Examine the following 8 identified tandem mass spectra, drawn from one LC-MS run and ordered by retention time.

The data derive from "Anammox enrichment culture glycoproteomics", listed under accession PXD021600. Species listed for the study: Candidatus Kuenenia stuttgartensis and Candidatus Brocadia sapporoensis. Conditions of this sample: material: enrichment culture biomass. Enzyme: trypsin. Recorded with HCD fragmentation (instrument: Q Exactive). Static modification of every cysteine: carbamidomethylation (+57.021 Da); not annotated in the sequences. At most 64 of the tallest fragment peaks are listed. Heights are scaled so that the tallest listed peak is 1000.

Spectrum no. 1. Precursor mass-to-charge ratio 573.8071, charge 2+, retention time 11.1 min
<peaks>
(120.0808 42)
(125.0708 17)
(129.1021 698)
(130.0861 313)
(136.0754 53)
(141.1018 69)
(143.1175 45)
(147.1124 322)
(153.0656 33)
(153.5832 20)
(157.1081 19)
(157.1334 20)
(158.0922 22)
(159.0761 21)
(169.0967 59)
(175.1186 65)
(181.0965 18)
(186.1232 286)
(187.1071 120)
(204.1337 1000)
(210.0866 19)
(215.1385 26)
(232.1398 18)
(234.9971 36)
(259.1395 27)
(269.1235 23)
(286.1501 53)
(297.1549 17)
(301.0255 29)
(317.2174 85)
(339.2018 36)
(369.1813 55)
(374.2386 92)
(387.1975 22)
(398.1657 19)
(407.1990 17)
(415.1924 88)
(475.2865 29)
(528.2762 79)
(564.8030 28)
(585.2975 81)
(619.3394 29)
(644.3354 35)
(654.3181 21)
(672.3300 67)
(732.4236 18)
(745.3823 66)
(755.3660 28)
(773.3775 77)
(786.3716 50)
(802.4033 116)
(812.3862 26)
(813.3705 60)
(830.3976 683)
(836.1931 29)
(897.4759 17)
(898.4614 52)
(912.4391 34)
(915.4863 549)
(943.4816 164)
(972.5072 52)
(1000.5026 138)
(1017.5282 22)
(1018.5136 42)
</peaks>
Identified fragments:
147.1124  y1
204.1337  y2
317.2174  y3
374.2386  y4
475.2865  y5
619.3394  y7
732.4236  y8
286.1501  b2
415.1924  b3
528.2762  b4
585.2975  b5
672.3300  b6
773.3775  b7
830.3976  b8
943.4816  b9
1000.5026  b10
129.1021  y1-H2O
130.0861  y1-NH3
186.1232  y2-H2O
187.1071  y2-NH3
269.1235  b2-NH3
398.1657  b3-NH3
654.3181  b6-H2O
755.3660  b7-H2O
812.3862  b8-H2O
813.3705  b8-NH3
644.3354  a6
745.3823  a7
802.4033  a8
915.4863  a9
972.5072  a10
564.8030  precursor-H2O 2+
159.0761  int TG
First choice: REELGSTGIGK
Confidence in the match: confident
Other possibilities: none
Measured neutral mass: 1145.600 Da
Residues whose order the peaks leave open: R1-E2

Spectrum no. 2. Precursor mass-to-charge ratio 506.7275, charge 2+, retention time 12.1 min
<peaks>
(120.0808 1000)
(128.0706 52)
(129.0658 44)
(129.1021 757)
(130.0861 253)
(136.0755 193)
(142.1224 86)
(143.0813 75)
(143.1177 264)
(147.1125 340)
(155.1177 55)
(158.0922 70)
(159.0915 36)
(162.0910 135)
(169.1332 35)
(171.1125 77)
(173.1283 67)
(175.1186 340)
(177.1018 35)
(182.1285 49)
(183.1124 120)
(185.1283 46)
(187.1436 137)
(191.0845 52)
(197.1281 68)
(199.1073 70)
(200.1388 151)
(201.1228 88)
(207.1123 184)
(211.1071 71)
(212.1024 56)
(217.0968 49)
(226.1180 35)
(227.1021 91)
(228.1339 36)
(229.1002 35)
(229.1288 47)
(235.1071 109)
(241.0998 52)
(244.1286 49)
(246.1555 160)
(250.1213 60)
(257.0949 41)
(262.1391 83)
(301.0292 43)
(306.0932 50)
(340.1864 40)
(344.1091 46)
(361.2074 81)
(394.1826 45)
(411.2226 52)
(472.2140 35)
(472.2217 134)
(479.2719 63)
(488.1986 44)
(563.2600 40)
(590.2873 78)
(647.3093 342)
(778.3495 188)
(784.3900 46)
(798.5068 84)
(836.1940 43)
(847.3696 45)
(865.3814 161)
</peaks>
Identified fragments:
175.1186  y1
246.1555  y2
590.2873  y5
647.3093  y6
778.3495  y7
865.3814  y8
235.1071  b2
158.0922  y1-NH3
229.1288  y2-NH3
472.2140  y4-NH3
847.3696  y8-H2O
217.0968  b2-H2O
207.1123  a2
120.0808  imm F
First choice: FSMGTNEAR
Confidence in the match: confident
Other possibilities: none
Measured neutral mass: 1011.440 Da
Residues whose order the peaks leave open: T5-E7

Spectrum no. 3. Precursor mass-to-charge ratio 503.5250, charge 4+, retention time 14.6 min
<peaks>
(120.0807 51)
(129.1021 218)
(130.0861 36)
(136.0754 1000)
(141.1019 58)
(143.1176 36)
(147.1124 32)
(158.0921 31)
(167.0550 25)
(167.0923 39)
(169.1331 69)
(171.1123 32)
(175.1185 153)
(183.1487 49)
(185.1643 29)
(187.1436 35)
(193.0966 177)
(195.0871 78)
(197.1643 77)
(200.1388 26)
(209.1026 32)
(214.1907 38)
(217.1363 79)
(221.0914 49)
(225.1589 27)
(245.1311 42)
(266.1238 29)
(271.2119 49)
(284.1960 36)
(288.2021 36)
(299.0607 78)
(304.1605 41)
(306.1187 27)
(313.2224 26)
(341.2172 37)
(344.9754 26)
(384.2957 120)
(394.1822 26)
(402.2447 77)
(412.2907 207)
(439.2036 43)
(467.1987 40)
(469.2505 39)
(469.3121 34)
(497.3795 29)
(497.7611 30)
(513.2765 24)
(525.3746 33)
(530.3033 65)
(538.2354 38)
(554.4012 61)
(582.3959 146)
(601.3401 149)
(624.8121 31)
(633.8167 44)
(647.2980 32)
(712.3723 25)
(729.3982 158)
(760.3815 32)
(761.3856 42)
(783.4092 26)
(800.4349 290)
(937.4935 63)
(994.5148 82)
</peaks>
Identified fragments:
175.1185  y1
288.2021  y2
402.2447  y3
530.3033  y4
601.3401  y5
729.3982  y6
800.4349  y7
937.4935  y8
469.2505  y8 2+
994.5148  y9
497.7611  y9 2+
633.8167  y12 2+
313.2224  b3
412.2907  b4
525.3746  b5
582.3959  b6
158.0921  y1-NH3
513.2765  y4-NH3
712.3723  y6-NH3
783.4092  y7-NH3
624.8121  y12-H2O 2+
225.1589  b2-NH3
214.1907  a2
384.2957  a4
497.3795  a5
554.4012  a6
143.1176  int AV-CO
167.0923  int GH-CO
171.1123  int AV
193.0966  int GY-CO
195.0871  int GH
209.1026  int HA
221.0914  int GY
266.1238  int GHA
284.1960  int IAV
341.2172  int AVIG
394.1822  int QGHA
136.0754  imm Y
First choice: KIAVIGYGSQGHAQAQNLR
Confidence in the match: confident
Other possibilities: none
Measured neutral mass: 2010.071 Da
Residues whose order the peaks leave open: K1-A3, G8-Q10

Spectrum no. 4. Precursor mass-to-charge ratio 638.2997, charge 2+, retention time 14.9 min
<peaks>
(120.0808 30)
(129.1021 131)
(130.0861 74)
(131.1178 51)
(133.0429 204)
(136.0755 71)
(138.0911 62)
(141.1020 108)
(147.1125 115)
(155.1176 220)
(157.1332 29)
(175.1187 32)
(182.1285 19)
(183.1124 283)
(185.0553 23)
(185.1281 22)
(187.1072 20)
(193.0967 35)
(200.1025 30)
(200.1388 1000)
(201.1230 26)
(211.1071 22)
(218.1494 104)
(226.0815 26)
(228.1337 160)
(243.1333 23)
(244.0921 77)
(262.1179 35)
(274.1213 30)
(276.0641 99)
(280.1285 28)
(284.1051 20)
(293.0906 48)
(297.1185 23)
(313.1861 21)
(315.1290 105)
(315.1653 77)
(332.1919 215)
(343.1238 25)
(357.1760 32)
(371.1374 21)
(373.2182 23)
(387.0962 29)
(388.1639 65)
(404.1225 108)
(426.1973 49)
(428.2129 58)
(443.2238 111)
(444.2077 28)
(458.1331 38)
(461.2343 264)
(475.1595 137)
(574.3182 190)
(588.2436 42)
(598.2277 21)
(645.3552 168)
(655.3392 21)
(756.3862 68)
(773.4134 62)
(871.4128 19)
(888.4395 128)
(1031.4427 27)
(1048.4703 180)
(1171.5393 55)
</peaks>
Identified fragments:
147.1125  y1
218.1494  y2
332.1919  y3
461.2343  y4
574.3182  y5
645.3552  y6
773.4134  y7
888.4395  y8
1048.4703  y9
228.1337  b2
388.1639  b3
129.1021  y1-H2O
130.0861  y1-NH3
201.1230  y2-NH3
315.1653  y3-NH3
443.2238  y4-H2O
444.2077  y4-NH3
756.3862  y7-NH3
871.4128  y8-NH3
1031.4427  y9-NH3
211.1071  b2-NH3
371.1374  b3-NH3
200.1388  a2
157.1332  int AI-CO
185.1281  int AI
200.1025  int QA
243.1333  int IE
244.0921  int DQ
274.1213  int LC
276.0641  int CD
313.1861  int QAI
315.1290  int DQA
357.1760  int IEN
404.1225  int CDQ
428.2129  int DQAI
475.1595  int CDQA
133.0429  imm C(cam)
First choice: NLCDQAIENAK
Confidence in the match: confident
Other possibilities: none
Measured neutral mass: 1274.585 Da
Residues whose order the peaks leave open: N1-L2

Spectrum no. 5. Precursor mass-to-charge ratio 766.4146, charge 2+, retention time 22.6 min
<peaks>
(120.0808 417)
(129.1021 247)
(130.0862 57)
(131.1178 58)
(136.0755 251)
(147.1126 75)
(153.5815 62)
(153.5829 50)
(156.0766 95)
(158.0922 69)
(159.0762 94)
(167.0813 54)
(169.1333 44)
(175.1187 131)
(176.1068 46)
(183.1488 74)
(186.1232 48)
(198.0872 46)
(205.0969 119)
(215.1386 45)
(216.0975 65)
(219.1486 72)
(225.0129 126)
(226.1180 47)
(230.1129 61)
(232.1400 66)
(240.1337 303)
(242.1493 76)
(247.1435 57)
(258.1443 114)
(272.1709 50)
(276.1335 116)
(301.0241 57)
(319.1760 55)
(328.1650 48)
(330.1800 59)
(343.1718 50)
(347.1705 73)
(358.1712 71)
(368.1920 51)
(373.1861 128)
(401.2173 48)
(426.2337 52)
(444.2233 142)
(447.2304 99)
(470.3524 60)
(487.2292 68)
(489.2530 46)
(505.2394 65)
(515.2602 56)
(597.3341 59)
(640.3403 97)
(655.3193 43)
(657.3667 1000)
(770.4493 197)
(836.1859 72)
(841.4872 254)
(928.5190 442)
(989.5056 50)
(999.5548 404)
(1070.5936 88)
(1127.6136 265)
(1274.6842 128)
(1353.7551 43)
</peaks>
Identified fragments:
175.1187  y1
232.1400  y2
447.2304  y4
657.3667  y6
770.4493  y7
841.4872  y8
928.5190  y9
999.5548  y10
1070.5936  y11
1127.6136  y12
1274.6842  y13
159.0762  b2
258.1443  b3
158.0922  y1-NH3
343.1718  y3-NH3
640.3403  y6-NH3
240.1337  b3-H2O
444.2233  b5-H2O
515.2602  b6-H2O
198.0872  int SQ-H2O
205.0969  int FG
216.0975  int SQ
219.1486  int VF-CO
230.1129  int AAS
247.1435  int VF
276.1335  int FGA
347.1705  int FGAA
426.2337  int PISQ
120.0808  imm F
First choice: ASVFGAASAIPISQGR
Confidence in the match: confident
Other possibilities: none
Measured neutral mass: 1530.815 Da
Residues whose order the peaks leave open: A1-S2, P11-I12, S13-Q14

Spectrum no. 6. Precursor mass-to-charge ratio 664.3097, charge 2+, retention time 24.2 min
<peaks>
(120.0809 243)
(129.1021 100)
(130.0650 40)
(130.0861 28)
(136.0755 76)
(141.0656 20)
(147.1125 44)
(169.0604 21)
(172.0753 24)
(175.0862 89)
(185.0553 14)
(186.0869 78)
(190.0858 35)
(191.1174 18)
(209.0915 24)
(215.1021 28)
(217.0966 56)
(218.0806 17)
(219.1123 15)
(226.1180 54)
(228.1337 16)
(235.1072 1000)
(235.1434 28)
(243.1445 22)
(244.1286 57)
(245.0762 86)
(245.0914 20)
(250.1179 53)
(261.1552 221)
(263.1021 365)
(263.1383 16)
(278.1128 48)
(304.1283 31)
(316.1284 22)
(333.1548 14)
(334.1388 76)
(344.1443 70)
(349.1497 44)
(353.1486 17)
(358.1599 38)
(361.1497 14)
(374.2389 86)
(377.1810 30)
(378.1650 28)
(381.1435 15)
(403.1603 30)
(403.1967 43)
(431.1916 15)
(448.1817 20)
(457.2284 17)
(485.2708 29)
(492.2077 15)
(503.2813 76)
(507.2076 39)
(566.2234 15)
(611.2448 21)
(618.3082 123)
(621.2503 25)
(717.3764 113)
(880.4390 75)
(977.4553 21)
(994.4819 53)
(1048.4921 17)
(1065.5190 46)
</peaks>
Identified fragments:
147.1125  y1
261.1552  y2
374.2389  y3
503.2813  y4
618.3082  y5
717.3764  y6
880.4390  y7
994.4819  y8
1065.5190  y9
263.1021  b2
334.1388  b3
448.1817  b4
611.2448  b5
129.1021  y1-H2O
130.0861  y1-NH3
243.1445  y2-H2O
244.1286  y2-NH3
485.2708  y4-H2O
977.4553  y8-NH3
1048.4921  y9-NH3
245.0914  b2-H2O
316.1284  b3-H2O
235.1072  a2
186.0869  int AN
191.1174  int FA-CO
215.1021  int VD
219.1123  int FA
228.1337  int IN
235.1434  int YV-CO
245.0762  int DE
250.1179  int NY-CO
263.1383  int YV
278.1128  int NY
333.1548  int FAN
344.1443  int VDE
349.1497  int ANY
358.1599  int DEI
377.1810  int NYV
378.1650  int YVD
457.2284  int VDEI
492.2077  int NYVD
507.2076  int YVDE
120.0809  imm F
136.0755  imm Y
First choice: DFANYVDEINK
Confidence in the match: confident
Other possibilities: none
Measured neutral mass: 1326.605 Da
Residues whose order the peaks leave open: D1-F2

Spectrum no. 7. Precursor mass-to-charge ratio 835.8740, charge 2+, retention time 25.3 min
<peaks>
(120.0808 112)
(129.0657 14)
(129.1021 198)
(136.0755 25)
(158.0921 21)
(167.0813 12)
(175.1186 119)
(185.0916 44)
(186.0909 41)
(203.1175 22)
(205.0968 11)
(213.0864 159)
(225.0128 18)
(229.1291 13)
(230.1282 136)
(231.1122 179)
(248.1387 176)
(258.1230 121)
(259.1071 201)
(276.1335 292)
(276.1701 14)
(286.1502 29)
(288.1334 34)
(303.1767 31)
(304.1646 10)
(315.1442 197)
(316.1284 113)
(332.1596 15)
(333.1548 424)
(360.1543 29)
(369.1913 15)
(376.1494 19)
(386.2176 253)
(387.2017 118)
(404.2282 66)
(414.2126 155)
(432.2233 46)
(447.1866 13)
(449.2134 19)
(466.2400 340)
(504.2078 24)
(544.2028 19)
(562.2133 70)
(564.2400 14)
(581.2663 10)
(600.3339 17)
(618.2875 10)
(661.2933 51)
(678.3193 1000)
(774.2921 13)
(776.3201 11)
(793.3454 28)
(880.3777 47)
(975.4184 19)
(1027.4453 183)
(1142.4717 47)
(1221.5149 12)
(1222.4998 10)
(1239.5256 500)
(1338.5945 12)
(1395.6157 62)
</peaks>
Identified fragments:
175.1186  y1
303.1767  y2
466.2400  y3
581.2663  y4
678.3193  y5
793.3454  y6
880.3777  y7
1027.4453  y8
1142.4717  y9
1239.5256  y10
1338.5945  y11
1395.6157  y12
276.1335  b2
333.1548  b3
432.2233  b4
158.0921  y1-NH3
286.1502  y2-NH3
449.2134  y3-NH3
564.2400  y4-NH3
661.2933  y5-NH3
776.3201  y6-NH3
1221.5149  y10-H2O
1222.4998  y10-NH3
258.1230  b2-H2O
259.1071  b2-NH3
315.1442  b3-H2O
316.1284  b3-NH3
414.2126  b4-H2O
975.4184  b9-H2O
248.1387  a2
404.2282  a4
185.0916  int PD-CO
205.0968  int FG
213.0864  int PD
304.1646  int FGV
360.1543  int PDF
376.1494  int PDY
447.1866  int PDFS
504.2078  int PDYQ
562.2133  int PDFSD
120.0808  imm F
136.0755  imm Y
First choice: QFGVPDFSDPDYQR
Confidence in the match: confident
Other possibilities: none
Measured neutral mass: 1669.733 Da
Residues whose order the peaks leave open: Q1-F2

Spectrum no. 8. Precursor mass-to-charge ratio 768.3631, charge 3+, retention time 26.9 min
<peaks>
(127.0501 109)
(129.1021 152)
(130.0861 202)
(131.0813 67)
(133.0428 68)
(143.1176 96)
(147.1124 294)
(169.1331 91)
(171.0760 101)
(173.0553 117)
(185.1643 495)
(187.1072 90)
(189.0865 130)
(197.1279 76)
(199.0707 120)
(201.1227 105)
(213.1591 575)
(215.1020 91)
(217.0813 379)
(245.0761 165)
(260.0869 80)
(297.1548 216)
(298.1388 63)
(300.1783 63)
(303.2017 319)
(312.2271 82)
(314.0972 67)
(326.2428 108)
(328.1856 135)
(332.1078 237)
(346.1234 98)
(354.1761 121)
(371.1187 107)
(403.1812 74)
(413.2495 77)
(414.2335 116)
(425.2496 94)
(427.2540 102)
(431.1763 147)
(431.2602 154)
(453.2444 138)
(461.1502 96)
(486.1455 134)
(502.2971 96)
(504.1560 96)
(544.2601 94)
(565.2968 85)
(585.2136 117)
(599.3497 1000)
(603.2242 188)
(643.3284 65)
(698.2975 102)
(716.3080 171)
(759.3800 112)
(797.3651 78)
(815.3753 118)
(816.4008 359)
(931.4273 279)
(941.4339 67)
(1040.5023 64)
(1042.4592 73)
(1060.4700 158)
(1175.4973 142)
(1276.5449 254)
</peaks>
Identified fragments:
147.1124  y1
303.2017  y3
431.2602  y4
502.2971  y5
599.3497  y6
300.1783  y6 2+
759.3800  y7
816.4008  y8
931.4273  y9
1060.4700  y10
1175.4973  y11
1276.5449  y12
173.0553  b2
260.0869  b3
504.1560  b5
603.2242  b6
716.3080  b7
815.3753  b8
129.1021  y1-H2O
130.0861  y1-NH3
413.2495  y4-H2O
414.2335  y4-NH3
1042.4592  y10-H2O
371.1187  b4-H2O
486.1455  b5-H2O
585.2136  b6-H2O
698.2975  b7-H2O
797.3651  b8-H2O
185.1643  int VI-CO
187.1072  int DV-CO
189.0865  int SE-CO
199.0707  int SE-H2O
201.1227  int VT
213.1591  int VI
215.1020  int DV
217.0813  int SE
245.0761  int ED
297.1548  int PAQ
312.2271  int VIV
314.0972  int DSE-H2O
326.2428  int IVL
328.1856  int DVI
332.1078  int DSE
346.1234  int TDE
354.1761  int PAQG
427.2540  int DVIV
431.1763  int SEDV
453.2444  int PAQGV
461.1502  int TDED
133.0428  imm C(cam)
First choice: GDSEDVIVLVTDEDGCPAQGVK
Confidence in the match: confident
Other possibilities: none
Measured neutral mass: 2302.067 Da
Residues whose order the peaks leave open: G1-D2, E4-D5, L9-V10, G20-V21